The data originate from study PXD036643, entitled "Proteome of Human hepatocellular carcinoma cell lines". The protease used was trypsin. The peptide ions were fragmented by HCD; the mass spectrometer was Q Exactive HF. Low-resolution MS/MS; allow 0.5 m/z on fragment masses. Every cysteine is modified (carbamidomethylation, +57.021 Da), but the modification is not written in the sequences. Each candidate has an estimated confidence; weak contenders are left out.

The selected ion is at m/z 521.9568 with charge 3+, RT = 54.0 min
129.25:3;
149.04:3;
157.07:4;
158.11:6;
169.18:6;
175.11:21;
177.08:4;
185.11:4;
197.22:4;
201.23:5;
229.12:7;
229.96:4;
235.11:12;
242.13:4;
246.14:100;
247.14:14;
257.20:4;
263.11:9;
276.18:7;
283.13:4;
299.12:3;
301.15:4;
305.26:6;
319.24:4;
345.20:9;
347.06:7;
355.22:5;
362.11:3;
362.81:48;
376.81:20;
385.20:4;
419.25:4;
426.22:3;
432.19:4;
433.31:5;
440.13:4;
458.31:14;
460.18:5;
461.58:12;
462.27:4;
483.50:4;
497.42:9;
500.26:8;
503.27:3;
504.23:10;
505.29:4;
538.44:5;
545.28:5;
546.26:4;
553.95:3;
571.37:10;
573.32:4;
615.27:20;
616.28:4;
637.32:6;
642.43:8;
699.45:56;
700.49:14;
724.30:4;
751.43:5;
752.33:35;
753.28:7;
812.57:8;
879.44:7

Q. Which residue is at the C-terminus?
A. It is arginine (R).

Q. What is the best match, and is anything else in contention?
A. DIRDDHIGALLAVR (0.99)

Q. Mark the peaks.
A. {"y7": 699.45, "b6": 752.33, "y1": 175.11, "b6^2": 376.81, "b5": 615.27, "y7 iso1": 700.49, "y4": 458.31, "b8^2": 461.58, "y5": 571.37, "y3": 345.20, "b9^2": 497.42, "y6": 642.43, "b4": 500.26, "y8": 812.57, "b2": 229.12, "b6 iso1": 753.28, "y1-17": 158.11, "b7^2": 433.31, "b3": 385.20, "b5 iso1": 616.28, "y1-18": 157.07, "y2-17": 257.20, "b10^2": 553.95}

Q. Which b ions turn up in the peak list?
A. b2, b3, b4, b5, b6, b7, b8, b9 and b10.

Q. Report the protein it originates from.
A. Exocyst complex component 3 (EXOC3, O60645), residues 687 to 700.